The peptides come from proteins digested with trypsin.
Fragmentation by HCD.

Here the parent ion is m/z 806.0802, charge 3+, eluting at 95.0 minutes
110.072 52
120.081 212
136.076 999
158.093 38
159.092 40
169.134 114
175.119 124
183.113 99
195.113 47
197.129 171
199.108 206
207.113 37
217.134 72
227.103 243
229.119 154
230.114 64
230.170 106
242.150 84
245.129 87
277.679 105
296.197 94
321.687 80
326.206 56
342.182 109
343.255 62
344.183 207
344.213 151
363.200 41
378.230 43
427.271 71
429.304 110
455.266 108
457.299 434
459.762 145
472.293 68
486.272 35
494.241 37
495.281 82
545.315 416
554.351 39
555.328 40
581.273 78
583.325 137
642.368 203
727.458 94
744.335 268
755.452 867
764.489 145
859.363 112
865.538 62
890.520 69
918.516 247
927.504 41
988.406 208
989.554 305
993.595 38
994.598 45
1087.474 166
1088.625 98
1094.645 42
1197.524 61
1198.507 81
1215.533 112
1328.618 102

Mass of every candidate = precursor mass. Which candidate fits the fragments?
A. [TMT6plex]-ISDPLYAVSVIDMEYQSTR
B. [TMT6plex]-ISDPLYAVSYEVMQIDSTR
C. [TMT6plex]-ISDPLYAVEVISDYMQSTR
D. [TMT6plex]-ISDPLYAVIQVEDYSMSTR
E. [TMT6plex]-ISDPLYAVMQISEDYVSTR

[TMT6plex]-ISDPLYAVIQVEDYSMSTR, choice D. Matched b and y ions stand at 10 for A, 10 for B, 10 for C, 17 for D and 10 for E.

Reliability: confident
Identified fragments: 136.076 is immonium Y, 158.093 is y1-NH3+, 175.119 is y1+, 229.119 is internal VE, 230.170 is tag ion, 242.150 is internal IQ, 343.255 is b1+, 363.200 is y3+, 494.241 is y4+, 545.315 is b3+, 581.273 is y5+, 642.368 is b4+, 727.458 is a5+, 744.335 is y6+, 755.452 is b5+, 859.363 is y7+, 890.520 is a6+, 918.516 is b6+, 988.406 is y8+, 989.554 is b7+, 1087.474 is y9+, 1088.625 is b8+, 1197.524 is y10-H2O+, 1198.507 is y10-NH3+, 1215.533 is y10+, 1328.618 is y11+